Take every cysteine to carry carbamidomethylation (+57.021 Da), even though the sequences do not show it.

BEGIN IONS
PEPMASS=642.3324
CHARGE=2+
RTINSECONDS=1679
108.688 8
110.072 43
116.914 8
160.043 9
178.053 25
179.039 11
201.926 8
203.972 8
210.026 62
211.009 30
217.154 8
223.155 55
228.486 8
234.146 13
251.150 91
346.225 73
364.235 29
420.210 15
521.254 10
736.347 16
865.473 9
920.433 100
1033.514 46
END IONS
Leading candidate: HLIPSSQTGESK (0.99)
PTMs: none
Precursor mass error: -1.2 ppm
Backbone bonds with an ion: 6 of 11
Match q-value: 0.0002
Residues whose order the peaks leave open: H1-L2, P4-S5, S6-Q7, G9-E10, S11-K12
Annotated peaks: 920.43 y9, 251.15 b2, 346.23 b3-H2O, 223.16 a2, 1033.51 y10, 110.07 imm H, 364.24 b3, 736.35 y7, 420.21 y4, 234.15 y2, 521.25 y5

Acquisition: For digestion, trypsin was used. Instrument: Q Exactive, HCD.